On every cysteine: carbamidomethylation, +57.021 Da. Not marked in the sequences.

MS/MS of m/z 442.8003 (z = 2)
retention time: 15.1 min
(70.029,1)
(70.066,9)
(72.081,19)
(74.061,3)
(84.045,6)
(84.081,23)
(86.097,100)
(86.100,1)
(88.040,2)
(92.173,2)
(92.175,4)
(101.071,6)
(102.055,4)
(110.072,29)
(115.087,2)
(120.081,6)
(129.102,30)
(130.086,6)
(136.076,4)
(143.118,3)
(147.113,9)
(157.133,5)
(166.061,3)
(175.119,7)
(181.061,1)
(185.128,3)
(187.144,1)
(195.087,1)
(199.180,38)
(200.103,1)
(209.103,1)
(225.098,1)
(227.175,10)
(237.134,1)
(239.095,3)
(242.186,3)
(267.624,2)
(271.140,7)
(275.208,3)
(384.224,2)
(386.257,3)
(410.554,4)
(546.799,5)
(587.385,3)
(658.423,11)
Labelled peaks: immonium L/I 86.097, a2 199.180, y1-H2O 129.102, immonium K-NH3 84.081, y6 658.423, b2 227.175, y1 147.113, internal AAQ 271.140, y1-NH3 130.086, immonium Q 101.071, immonium Q-NH3 84.045, internal LA-CO 157.133, internal LK 242.186, internal LA 185.128, y2 275.208, y5 587.385, y7²⁺ 386.257, internal LAAQ 384.224, internal AQ 200.103
Matches:
1. LLAAQLKK | 98%
Modifications: none; Formula: C41H77N11O10; From protein: Translation initiation factor SUI1 (VSAL_II0636, B6ERQ6); Species: Aliivibrio salmonicida; Residues the ladder does not order: A4-L6

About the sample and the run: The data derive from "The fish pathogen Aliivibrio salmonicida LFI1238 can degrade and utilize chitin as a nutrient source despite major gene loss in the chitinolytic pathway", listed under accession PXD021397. Sample from Aliivibrio salmonicida LFI1238. The sample: strain: LFI1238; medium: minimal medium with 1% beta-chitin as sole carbon source; time: mid-exponential phase. Peptides were generated by digestion with trypsin. The mass spectrometer used was Q Exactive, with HCD as the fragmentation method.